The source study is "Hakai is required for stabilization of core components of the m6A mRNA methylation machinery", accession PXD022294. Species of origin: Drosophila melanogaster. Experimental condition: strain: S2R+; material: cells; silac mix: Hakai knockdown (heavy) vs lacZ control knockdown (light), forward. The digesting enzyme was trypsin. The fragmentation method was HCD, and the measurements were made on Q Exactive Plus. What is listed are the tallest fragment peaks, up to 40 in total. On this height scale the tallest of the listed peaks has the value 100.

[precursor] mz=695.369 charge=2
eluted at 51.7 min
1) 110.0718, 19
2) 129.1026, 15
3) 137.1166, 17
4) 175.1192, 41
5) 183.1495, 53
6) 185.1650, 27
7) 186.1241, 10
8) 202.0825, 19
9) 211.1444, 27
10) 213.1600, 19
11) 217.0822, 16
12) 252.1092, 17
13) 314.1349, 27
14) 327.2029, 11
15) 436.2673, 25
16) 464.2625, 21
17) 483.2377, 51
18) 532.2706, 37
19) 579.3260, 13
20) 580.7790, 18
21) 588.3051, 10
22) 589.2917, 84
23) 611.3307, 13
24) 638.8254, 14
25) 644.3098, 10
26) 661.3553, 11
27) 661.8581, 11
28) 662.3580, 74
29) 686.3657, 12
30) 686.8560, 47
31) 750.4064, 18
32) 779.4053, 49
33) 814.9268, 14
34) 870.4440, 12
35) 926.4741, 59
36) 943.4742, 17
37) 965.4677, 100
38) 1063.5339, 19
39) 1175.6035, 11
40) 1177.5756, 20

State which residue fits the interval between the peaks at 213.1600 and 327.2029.
For a gap of 114.0429, the match is asparagine (N), with residue mass 114.0429.

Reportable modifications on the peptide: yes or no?
Nope.

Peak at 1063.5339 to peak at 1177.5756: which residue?
Difference 114.0417, in line with asparagine (N) (residue mass 114.0429).

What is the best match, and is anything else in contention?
{"LVNHFAEEFKR": "very high, 99%"}

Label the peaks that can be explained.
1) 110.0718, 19 H immonium
2) 129.1026, 15 unknown
3) 137.1166, 17 unknown
4) 175.1192, 41 y1
5) 183.1495, 53 unknown
6) 185.1650, 27 a2
7) 186.1241, 10 unknown
8) 202.0825, 19 unknown
9) 211.1444, 27 unknown
10) 213.1600, 19 b2
11) 217.0822, 16 unknown
12) 252.1092, 17 int. NH
13) 314.1349, 27 unknown
14) 327.2029, 11 b3
15) 436.2673, 25 a4
16) 464.2625, 21 b4
17) 483.2377, 51 unknown
18) 532.2706, 37 y8(2+)
19) 579.3260, 13 y4
20) 580.7790, 18 y9-17(2+)
21) 588.3051, 10 unknown
22) 589.2917, 84 y9(2+)
23) 611.3307, 13 b5
24) 638.8254, 14 y10(2+)
25) 644.3098, 10 unknown
26) 661.3553, 11 unknown
27) 661.8581, 11 unknown
28) 662.3580, 74 unknown
29) 686.3657, 12 p-18(2+)
30) 686.8560, 47 p-17(2+)
31) 750.4064, 18 unknown
32) 779.4053, 49 y6
33) 814.9268, 14 unknown
34) 870.4440, 12 unknown
35) 926.4741, 59 y7
36) 943.4742, 17 unknown
37) 965.4677, 100 unknown
38) 1063.5339, 19 y8
39) 1175.6035, 11 unknown
40) 1177.5756, 20 y9

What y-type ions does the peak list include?
y1, y4, y6, y7, y8, y9 and y10.